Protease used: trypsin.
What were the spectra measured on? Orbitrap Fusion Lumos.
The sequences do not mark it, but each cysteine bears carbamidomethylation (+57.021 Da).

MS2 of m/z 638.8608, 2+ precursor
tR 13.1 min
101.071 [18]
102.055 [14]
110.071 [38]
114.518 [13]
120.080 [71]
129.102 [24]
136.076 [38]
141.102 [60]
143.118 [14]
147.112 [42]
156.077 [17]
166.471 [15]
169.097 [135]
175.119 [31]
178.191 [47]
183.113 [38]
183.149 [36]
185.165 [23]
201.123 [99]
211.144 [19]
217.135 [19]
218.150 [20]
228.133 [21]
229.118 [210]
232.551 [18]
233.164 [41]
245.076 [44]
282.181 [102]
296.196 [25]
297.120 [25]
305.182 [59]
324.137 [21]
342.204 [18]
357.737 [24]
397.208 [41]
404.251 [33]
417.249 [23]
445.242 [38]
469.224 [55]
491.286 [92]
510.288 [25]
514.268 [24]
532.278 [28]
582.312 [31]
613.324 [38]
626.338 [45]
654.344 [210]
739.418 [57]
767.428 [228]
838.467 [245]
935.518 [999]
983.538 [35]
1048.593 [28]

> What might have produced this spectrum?
LDLPALYSVSAK
ID confidence: firm

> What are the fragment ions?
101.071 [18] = unknown
102.055 [14] = unknown
110.071 [38] = unknown
114.518 [13] = unknown
120.080 [71] = unknown
129.102 [24] = y1-18
136.076 [38] = imm(Y)
141.102 [60] = int PA-28
143.118 [14] = unknown
147.112 [42] = y1
156.077 [17] = unknown
166.471 [15] = unknown
169.097 [135] = int PA
175.119 [31] = unknown
178.191 [47] = unknown
183.113 [38] = unknown
183.149 [36] = int LP-28
185.165 [23] = unknown
201.123 [99] = a2
211.144 [19] = int LP
217.135 [19] = unknown
218.150 [20] = y2
228.133 [21] = unknown
229.118 [210] = b2
232.551 [18] = unknown
233.164 [41] = unknown
245.076 [44] = unknown
282.181 [102] = int LPA
296.196 [25] = unknown
297.120 [25] = unknown
305.182 [59] = y3
324.137 [21] = unknown
342.204 [18] = b3
357.737 [24] = unknown
397.208 [41] = int DLPA
404.251 [33] = y4
417.249 [23] = unknown
445.242 [38] = int PALY
469.224 [55] = unknown
491.286 [92] = y5
510.288 [25] = b5
514.268 [24] = unknown
532.278 [28] = int PALYS
582.312 [31] = y11^2+
613.324 [38] = unknown
626.338 [45] = unknown
654.344 [210] = y6
739.418 [57] = unknown
767.428 [228] = y7
838.467 [245] = y8
935.518 [999] = y9
983.538 [35] = unknown
1048.593 [28] = y10